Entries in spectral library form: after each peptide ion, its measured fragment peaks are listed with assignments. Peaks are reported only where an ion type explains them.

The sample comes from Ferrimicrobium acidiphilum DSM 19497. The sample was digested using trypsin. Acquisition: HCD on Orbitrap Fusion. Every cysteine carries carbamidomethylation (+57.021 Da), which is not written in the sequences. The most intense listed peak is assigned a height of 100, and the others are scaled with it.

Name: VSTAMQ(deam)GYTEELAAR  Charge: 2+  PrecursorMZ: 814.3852
159.112 2 a2
173.092 2 int. TA
175.119 3 y1
187.108 4 b2
242.113 2 int. STA-H2O
246.156 5 y2
260.124 2 int. STA
261.089 3 int. MQ(deam)
270.146 13 b3-H2O
288.154 4 b3
317.194 6 y3
318.112 2 int. MQ(deam)G
331.200 3 a4
332.127 2 int. AMQ(deam)
341.183 12 b4-H2O
359.195 10 b4
391.166 7 int. STAM
430.279 5 y4
433.177 2 int. TAMQ(deam)
472.224 2 b5-H2O
490.230 4 b5
559.322 5 y5
601.269 5 b6-H2O
619.278 4 b6
635.291 5 y11²⁺
661.804 2 y12-H2O²⁺
670.811 2 y12²⁺
688.363 10 y6
712.333 13 y13-H2O²⁺
789.413 34 y7
805.380 5 parent-H2O²⁺
952.475 20 y8
991.480 3 y9-H2O
1009.498 100 y9
1120.527 6 y10-H2O
1138.541 72 y10
1269.583 50 y11
1340.617 17 y12
1441.665 5 y13
1442.663 5 y13 isotope
1528.705 3 y14
Estimated probability: 99%

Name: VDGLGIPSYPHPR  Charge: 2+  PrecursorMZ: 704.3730
272.123 3 b3
272.171 4 y2
341.215 2 int. GLGI
343.161 5 int. DGLG
357.213 3 a4
385.205 2 b4
414.233 3 a5
427.218 6 y7²⁺
442.231 6 b5
506.284 5 y4
527.319 9 a6
537.298 3 b6-H2O
555.314 6 b6
835.427 4 y7-H2O
853.432 100 y7
1023.534 13 y9
Estimated probability: 99%

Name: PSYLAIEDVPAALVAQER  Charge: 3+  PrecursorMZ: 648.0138
167.080 2 b2-H2O
169.097 9 int. PA
175.118 4 y1
240.134 17 int. PAA
245.076 6 int. ED
304.161 2 y2
330.145 3 b3-H2O
348.155 5 b3
353.219 8 int. PAAL
358.161 4 int. IED
429.197 2 int. AIED
432.220 12 y3
452.288 4 int. PAALV
461.239 9 b4
477.772 62 y9²⁺
503.258 43 y4
514.267 5 b5-H2O
532.277 22 b5
602.326 47 y5
617.365 2 a6
645.362 26 b6
715.410 34 y6
756.388 2 b7-H2O
774.407 8 b7
786.448 33 y7
857.483 23 y8
871.422 6 b8-H2O
889.430 63 b8
954.537 100 y9
960.504 6 a9
970.494 6 b9-H2O
988.498 33 b9
1156.584 5 b11
1168.626 3 y11
1227.623 15 b12
1340.699 3 b13
Estimated probability: 99%